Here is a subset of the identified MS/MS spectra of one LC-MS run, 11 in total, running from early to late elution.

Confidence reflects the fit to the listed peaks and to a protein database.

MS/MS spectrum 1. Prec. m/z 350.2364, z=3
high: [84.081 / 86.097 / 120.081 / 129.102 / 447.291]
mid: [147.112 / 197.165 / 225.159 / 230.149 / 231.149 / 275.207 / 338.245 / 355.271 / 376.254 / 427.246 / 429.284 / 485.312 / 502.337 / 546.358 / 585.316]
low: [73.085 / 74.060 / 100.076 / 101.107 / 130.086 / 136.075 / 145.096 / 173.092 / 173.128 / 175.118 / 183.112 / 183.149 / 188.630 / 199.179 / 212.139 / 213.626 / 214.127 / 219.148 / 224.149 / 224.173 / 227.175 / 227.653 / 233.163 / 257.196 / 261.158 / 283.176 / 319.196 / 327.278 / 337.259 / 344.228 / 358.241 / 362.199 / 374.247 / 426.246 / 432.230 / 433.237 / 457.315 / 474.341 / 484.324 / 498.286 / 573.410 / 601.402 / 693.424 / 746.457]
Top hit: KILFVATKK selected as M+1 (near certain, 99%)
Intensity explained: 79%
Stretches of unproven order: K1-L3
Annotation: 74.060 -> y1(2+), 84.081 -> immonium K-NH3, 86.097 -> immonium L/I, 101.107 -> a1, 120.081 -> immonium F, 129.102 -> y1-H2O, 130.086 -> y1-NH3, 145.096 -> internal-AT-CO, 147.112 -> y1, 173.092 -> internal-AT, 188.630 -> y3(2+), 199.179 -> internal-IL-CO, 212.139 -> internal-TK-H2O, 224.149 -> y4(2+), 224.173 -> b2-H2O, 225.159 -> b2-NH3, 227.175 -> internal-IL, 230.149 -> internal-TK, 233.163 -> internal-LF-CO, 257.196 -> y2-H2O, 261.158 -> internal-LF, 275.207 -> y2, 327.278 -> a3, 337.259 -> b3-H2O, 338.245 -> b3-NH3, 344.228 -> precursor-NH3(3+), 355.271 -> b3, 358.241 -> y3-H2O, 376.254 -> y3, 429.284 -> y4-H2O, 447.291 -> y4, 474.341 -> a4, 484.324 -> b4-H2O, 485.312 -> b4-NH3, 502.337 -> b4, 546.358 -> y5, 573.410 -> a5, 601.402 -> b5, 693.424 -> y6

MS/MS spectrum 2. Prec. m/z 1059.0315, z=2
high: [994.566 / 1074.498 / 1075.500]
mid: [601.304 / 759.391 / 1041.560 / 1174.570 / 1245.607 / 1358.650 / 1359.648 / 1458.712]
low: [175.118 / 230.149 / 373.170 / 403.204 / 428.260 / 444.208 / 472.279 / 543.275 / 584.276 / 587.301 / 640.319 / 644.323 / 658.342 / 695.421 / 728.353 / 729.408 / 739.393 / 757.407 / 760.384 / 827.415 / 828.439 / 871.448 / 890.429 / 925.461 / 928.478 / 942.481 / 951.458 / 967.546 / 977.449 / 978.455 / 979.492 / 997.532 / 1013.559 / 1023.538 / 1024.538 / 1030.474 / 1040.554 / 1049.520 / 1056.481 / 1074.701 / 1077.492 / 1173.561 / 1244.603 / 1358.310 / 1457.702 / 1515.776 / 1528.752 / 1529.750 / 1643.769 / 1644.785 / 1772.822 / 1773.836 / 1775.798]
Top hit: ITKEDAVNAVPSMGTPTGGNR selected as M+2 (near certain, 99%)
Intensity explained: 74%
Stretches of unproven order: I1-K3, M13-T15, P16-T17, G18-N20
Annotation: 175.118 -> y1, 373.170 -> internal-KED, 403.204 -> y4, 444.208 -> internal-KEDA, 472.279 -> b4, 584.276 -> y6-NH3, 587.301 -> b5, 601.304 -> y6, 640.319 -> b6-H2O, 658.342 -> b6, 729.408 -> a7, 739.393 -> b7-H2O, 757.407 -> b7, 871.448 -> b8, 890.429 -> y9, 925.461 -> b9-NH3, 942.481 -> b9, 977.449 -> y10, 978.455 -> y10+i, 1013.559 -> a10, 1023.538 -> b10-H2O, 1024.538 -> b10-NH3, 1041.560 -> b10, 1049.520 -> precursor-NH3(2+), 1056.481 -> y11-H2O, 1074.498 -> y11, 1075.500 -> y11+i, 1173.561 -> y12, 1174.570 -> y12+i, 1244.603 -> y13, 1245.607 -> y13+i, 1358.650 -> y14, 1359.648 -> y14+i, 1457.702 -> y15, 1458.712 -> y15+i, 1528.752 -> y16, 1529.750 -> y16+i, 1643.769 -> y17, 1644.785 -> y17+i, 1772.822 -> y18, 1773.836 -> y18+i

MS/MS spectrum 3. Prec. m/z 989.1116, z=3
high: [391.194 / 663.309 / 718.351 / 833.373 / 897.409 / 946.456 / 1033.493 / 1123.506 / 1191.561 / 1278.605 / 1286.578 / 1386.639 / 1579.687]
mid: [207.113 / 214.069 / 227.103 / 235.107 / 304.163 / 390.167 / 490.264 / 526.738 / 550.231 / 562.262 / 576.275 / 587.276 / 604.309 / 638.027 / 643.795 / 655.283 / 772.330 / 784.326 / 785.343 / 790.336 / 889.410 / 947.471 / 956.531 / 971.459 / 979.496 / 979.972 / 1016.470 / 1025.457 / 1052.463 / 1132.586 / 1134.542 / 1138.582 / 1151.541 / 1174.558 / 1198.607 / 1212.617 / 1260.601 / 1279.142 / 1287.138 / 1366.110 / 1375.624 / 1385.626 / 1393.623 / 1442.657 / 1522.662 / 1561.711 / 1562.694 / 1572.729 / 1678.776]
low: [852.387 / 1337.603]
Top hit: AYPDAHELPEYVGEDSGTSLDNNVSER selected as M+1 (near certain, 99%)
Intensity explained: 74%
Stretches of unproven order: A1-Y2, P3-H6, P9-E10, E26-R27
Annotation: 207.113 -> a2, 227.103 -> internal-PE, 235.107 -> b2, 304.163 -> y2, 390.167 -> internal-PEY, 391.194 -> y3, 490.264 -> y4, 562.262 -> b10(2+), 587.276 -> y5-NH3, 604.309 -> y5, 643.795 -> b11(2+), 655.283 -> b6, 663.309 -> internal-PDAHEL, 718.351 -> y6, 784.326 -> b7, 790.336 -> y15(2+), 833.373 -> y7, 897.409 -> b8, 946.456 -> y8, 1016.470 -> y9-NH3, 1025.457 -> y19-H2O(2+), 1033.493 -> y9, 1123.506 -> b10, 1134.542 -> y10, 1191.561 -> y11, 1260.601 -> y12-H2O, 1278.605 -> y12, 1286.578 -> b11, 1375.624 -> y13-H2O, 1385.626 -> b12, 1386.639 -> b12+i, 1393.623 -> y13, 1442.657 -> b13, 1522.662 -> y14, 1579.687 -> y15, 1678.776 -> y16

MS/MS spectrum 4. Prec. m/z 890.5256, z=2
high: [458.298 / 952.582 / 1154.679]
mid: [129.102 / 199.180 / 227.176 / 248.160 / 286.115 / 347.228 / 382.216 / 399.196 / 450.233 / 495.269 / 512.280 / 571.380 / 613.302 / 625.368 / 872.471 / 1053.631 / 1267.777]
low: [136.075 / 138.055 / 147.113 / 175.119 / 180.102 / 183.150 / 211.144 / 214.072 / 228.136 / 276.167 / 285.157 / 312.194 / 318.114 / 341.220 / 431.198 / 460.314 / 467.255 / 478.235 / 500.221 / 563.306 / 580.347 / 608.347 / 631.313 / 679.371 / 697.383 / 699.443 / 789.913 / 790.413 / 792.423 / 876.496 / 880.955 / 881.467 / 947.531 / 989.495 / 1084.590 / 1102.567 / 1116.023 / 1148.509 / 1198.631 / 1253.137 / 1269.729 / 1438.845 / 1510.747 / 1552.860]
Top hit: ILNGNITTPGVQIPITK selected as M+1 (near certain, 99%)
Intensity explained: 58%
Stretches of unproven order: G4-N5, P9-V11, P14-I15
Annotation: 129.102 -> y1-H2O, 147.113 -> y1, 183.150 -> internal-IP-CO, 199.180 -> a2, 211.144 -> internal-IP, 227.176 -> b2, 228.136 -> internal-LN, 248.160 -> y2, 285.157 -> internal-LNG, 286.115 -> internal-NGN, 312.194 -> internal-PIT, 341.220 -> b3, 458.298 -> y4, 512.280 -> b5, 571.380 -> y5, 608.347 -> b6-NH3, 625.368 -> b6, 699.443 -> y6, 952.582 -> y9, 1053.631 -> y10, 1154.679 -> y11, 1267.777 -> y12, 1438.845 -> y14, 1552.860 -> y15

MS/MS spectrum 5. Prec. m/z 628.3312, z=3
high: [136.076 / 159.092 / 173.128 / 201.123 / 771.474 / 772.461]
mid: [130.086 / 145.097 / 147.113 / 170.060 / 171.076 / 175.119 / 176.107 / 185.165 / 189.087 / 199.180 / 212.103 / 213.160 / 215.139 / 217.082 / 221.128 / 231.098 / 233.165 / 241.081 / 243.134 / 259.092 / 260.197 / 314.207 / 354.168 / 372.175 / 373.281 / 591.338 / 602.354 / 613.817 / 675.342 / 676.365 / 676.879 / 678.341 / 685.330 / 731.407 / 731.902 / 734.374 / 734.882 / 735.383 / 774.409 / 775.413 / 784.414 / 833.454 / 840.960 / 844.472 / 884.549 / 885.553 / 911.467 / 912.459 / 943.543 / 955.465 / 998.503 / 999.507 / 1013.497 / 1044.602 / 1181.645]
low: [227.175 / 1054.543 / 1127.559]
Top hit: TDWQGLHTVDENILIK selected as M+1 (near certain, 99%)
Intensity explained: 27%
Stretches of unproven order: T1-D2, W3-L6, D10-I13
Annotation: 130.086 -> y1-NH3, 147.113 -> y1, 159.092 -> immonium W, 189.087 -> a2, 217.082 -> b2, 260.197 -> y2, 373.281 -> y3, 591.338 -> y10(2+), 731.407 -> y13-H2O(2+), 731.902 -> y13-NH3(2+), 833.454 -> y14(2+), 844.472 -> y7, 943.543 -> y8, 1044.602 -> y9, 1181.645 -> y10

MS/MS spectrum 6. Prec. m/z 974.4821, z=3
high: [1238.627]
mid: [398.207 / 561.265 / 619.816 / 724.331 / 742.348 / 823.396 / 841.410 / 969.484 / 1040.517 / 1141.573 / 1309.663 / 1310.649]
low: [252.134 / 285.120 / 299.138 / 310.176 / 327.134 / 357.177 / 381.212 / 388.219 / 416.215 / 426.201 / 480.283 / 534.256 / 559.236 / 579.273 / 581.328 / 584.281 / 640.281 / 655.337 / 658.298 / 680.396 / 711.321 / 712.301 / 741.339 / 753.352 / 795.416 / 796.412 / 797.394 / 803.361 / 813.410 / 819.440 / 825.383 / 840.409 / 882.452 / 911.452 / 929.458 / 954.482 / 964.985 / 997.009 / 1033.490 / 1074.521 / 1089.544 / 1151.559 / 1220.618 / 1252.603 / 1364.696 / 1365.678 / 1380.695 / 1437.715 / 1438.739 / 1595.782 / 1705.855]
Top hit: SASGLYYVIENQGTGAAPTASSDVTVAYK selected as M+1 (very likely, 95%)
Intensity explained: 77%
Stretches of unproven order: S1-L5, E10-Q12, G13-T14, Y28-K29
Annotation: 285.120 -> b4-H2O, 299.138 -> internal-YY-CO, 310.176 -> y2, 327.134 -> internal-YY, 357.177 -> internal-IEN, 381.212 -> y3, 388.219 -> a5, 398.207 -> b5-H2O, 416.215 -> b5, 426.201 -> internal-YYV, 480.283 -> y4, 559.236 -> internal-PTASSD, 561.265 -> b6-H2O, 579.273 -> b6, 581.328 -> y5, 619.816 -> y12(2+), 655.337 -> y13(2+), 680.396 -> y6, 724.331 -> b7-H2O, 742.348 -> b7, 795.416 -> y7, 796.412 -> y7+i, 813.410 -> a8, 823.396 -> b8-H2O, 841.410 -> b8, 882.452 -> y8, 954.482 -> b9, 969.484 -> y9, 1040.517 -> y10, 1141.573 -> y11, 1220.618 -> y12-H2O, 1238.627 -> y12, 1309.663 -> y13, 1380.695 -> y14, 1437.715 -> y15, 1595.782 -> y17, 1705.855 -> y18-H2O

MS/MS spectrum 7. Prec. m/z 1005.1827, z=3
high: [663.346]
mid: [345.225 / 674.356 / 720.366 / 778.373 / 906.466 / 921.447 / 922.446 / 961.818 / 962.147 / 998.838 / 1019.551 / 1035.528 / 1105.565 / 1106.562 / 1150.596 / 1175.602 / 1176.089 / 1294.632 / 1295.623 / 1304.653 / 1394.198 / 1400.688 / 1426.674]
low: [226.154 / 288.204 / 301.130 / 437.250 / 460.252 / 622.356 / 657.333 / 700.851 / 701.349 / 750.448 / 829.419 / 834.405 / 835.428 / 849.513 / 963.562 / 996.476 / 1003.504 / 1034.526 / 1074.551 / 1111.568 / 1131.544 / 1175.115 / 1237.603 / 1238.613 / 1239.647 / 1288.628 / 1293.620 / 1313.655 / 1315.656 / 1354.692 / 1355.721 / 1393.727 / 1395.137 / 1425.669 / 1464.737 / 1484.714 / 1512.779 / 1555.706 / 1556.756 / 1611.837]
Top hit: KPPISNIVNFEDTGVSYMIKDPEVYR selected as M+2 (near certain, 99%)
Intensity explained: 52%
Stretches of unproven order: P3-I4, S5-I7, F10-D12, P22-E23, V24-R26
Annotation: 226.154 -> b2, 437.250 -> y3, 622.356 -> internal-PPISNI, 657.333 -> y10(2+), 663.346 -> y5, 700.851 -> y11(2+), 701.349 -> y11(2+)+i, 750.448 -> b7, 778.373 -> y6, 829.419 -> y14(2+), 849.513 -> b8, 906.466 -> y7, 961.818 -> y25(3+), 962.147 -> y25(3+)+i, 963.562 -> b9, 998.838 -> precursor-NH3(3+), 1019.551 -> y8, 1131.544 -> y19(2+), 1150.596 -> y9, 1288.628 -> y22(2+), 1295.623 -> y10-H2O, 1313.655 -> y10, 1354.692 -> b12, 1400.688 -> y11, 1512.779 -> b14, 1556.756 -> y13, 1611.837 -> b15

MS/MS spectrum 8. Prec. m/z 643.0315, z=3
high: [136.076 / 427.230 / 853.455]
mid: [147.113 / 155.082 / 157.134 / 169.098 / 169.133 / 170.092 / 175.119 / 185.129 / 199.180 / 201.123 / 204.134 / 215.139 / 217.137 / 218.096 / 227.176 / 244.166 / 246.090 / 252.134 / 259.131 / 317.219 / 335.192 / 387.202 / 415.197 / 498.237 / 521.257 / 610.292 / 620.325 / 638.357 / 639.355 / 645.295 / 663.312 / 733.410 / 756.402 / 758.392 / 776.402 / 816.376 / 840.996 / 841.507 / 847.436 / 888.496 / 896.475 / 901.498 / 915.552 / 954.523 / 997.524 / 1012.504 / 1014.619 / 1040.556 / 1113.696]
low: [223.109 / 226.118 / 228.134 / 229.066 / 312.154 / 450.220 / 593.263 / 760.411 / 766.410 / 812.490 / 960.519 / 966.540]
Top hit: NMGPAGATLVVVKEEILGK selected as M+1 (very likely, 90%)
Intensity explained: 25%
Stretches of unproven order: N1-M2, P4-L9, V12-I16
Annotation: 147.113 -> y1, 204.134 -> y2, 218.096 -> a2, 226.118 -> internal-GPA, 229.066 -> b2-NH3, 246.090 -> b2, 317.219 -> y3, 812.490 -> y16(2+), 840.996 -> y17(2+), 853.455 -> b17-NH3(2+), 915.552 -> y8, 1014.619 -> y9, 1113.696 -> y10

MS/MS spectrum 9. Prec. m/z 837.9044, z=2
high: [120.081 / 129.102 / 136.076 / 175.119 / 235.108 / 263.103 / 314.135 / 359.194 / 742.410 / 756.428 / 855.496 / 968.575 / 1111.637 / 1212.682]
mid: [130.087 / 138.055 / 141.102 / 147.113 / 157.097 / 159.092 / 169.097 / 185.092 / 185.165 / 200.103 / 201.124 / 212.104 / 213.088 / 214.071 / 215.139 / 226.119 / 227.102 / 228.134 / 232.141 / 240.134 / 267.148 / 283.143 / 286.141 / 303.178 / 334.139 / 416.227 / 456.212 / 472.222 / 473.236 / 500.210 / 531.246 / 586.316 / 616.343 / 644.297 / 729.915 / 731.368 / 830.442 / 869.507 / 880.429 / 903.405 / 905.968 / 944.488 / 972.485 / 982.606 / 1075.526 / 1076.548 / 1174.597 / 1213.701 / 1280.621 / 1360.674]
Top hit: SPEWVMNMIINPDK selected as M+1 (near certain, 99%)
Intensity explained: 28%
Stretches of unproven order: S1-P2, M8-I9, P12-D13
Annotation: 129.102 -> y1-H2O, 130.087 -> y1-NH3, 147.113 -> y1, 157.097 -> a2, 159.092 -> immonium W, 185.092 -> b2, 286.141 -> a3, 314.135 -> b3, 359.194 -> y3, 456.212 -> y4-NH3, 472.222 -> a4, 473.236 -> y4, 500.210 -> b4, 586.316 -> y5, 830.442 -> y7, 944.488 -> y8, 1075.526 -> y9, 1174.597 -> y10, 1360.674 -> y11

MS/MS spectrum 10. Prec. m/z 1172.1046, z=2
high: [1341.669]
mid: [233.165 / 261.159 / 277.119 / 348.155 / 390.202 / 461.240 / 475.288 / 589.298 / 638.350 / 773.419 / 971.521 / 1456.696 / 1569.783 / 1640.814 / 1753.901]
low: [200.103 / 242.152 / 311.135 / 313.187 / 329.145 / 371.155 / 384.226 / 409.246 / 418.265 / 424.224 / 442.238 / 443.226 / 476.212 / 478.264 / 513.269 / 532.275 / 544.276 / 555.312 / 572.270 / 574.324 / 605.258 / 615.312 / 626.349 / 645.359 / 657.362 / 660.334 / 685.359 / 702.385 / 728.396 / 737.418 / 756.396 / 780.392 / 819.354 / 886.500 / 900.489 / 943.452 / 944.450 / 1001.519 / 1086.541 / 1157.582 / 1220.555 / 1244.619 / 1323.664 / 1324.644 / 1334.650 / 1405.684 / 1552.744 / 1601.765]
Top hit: LFEAQLALDPSADAYVYGGTLK selected as M+1 (near certain, 99%)
Intensity explained: 83%
Stretches of unproven order: L1-F2, G19-K22
Annotation: 200.103 -> internal-AQ, 233.165 -> a2, 242.152 -> internal-QL, 261.159 -> b2, 277.119 -> internal-FE, 311.135 -> internal-EAQ-H2O, 313.187 -> internal-AQL, 329.145 -> internal-EAQ, 348.155 -> internal-FEA, 371.155 -> internal-DPSA, 384.226 -> internal-AQLA, 390.202 -> b3, 418.265 -> y4, 443.226 -> b4-H2O, 461.240 -> b4, 475.288 -> y5, 476.212 -> internal-FEAQ, 572.270 -> b5-NH3, 589.298 -> b5, 605.258 -> internal-PSADAY, 638.350 -> y6, 685.359 -> b6-NH3, 702.385 -> b6, 737.418 -> y7, 756.396 -> b7-NH3, 773.419 -> b7, 886.500 -> b8, 900.489 -> y8, 971.521 -> y9, 1086.541 -> y10, 1157.582 -> y11, 1244.619 -> y12, 1323.664 -> y13-H2O, 1324.644 -> y13-NH3, 1341.669 -> y13, 1456.696 -> y14, 1552.744 -> y15-NH3, 1569.783 -> y15, 1640.814 -> y16, 1753.901 -> y17

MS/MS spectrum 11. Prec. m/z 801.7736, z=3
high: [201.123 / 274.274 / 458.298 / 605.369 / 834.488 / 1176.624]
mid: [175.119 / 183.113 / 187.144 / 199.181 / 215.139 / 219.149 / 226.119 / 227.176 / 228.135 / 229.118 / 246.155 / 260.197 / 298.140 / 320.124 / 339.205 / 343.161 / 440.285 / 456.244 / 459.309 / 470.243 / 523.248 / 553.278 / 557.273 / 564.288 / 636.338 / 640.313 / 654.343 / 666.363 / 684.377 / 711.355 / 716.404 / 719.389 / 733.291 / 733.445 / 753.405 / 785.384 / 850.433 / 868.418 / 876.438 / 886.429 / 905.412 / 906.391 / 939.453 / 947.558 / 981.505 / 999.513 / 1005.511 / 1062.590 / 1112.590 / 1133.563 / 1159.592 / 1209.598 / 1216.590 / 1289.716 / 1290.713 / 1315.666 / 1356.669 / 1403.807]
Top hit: EVSPQLMTIILNDLTQFPTLK selected as M+2 (near certain, 99%)
Intensity explained: 63%
Stretches of unproven order: E1-V2, S3-L6, T15-Q16, P18-T19, L20-K21
Annotation: 187.144 -> internal-TI-CO, 199.181 -> internal-II-CO, 201.123 -> a2, 215.139 -> internal-TI, 226.119 -> internal-PQ, 227.176 -> internal-II, 228.135 -> internal-LN, 229.118 -> b2, 260.197 -> y2, 298.140 -> b3-H2O, 339.205 -> internal-PQL, 343.161 -> internal-LND, 440.285 -> y4-H2O, 456.244 -> internal-ILND, 458.298 -> y4, 470.243 -> internal-PQLM, 523.248 -> b5-H2O, 605.369 -> y5, 636.338 -> b6-H2O, 654.343 -> b6, 684.377 -> internal-PQLMTI, 716.404 -> y6-NH3, 785.384 -> b7, 834.488 -> y7, 868.418 -> b8-H2O, 886.429 -> b8, 947.558 -> y8, 981.505 -> b9-H2O, 999.513 -> b9, 1062.590 -> y9, 1112.590 -> b10, 1159.592 -> y10-NH3, 1176.624 -> y10, 1289.716 -> y11, 1290.713 -> y11+i

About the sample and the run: Source species: Maribacter sp. MAR_2009_72. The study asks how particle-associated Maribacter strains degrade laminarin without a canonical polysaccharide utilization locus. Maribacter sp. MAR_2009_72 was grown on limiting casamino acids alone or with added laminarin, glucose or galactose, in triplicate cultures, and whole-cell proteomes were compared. Sample conditions: strain: MAR_2009_72 (DSM 29384); material: cells; medium: HaHa_100V with 0.3 g/L casamino acids; treatment: galactose; dose: 2 g/L; time: harvest at OD600 0.25. Protein cleavage by trypsin. Run on Q Exactive HF, fragmented with HCD.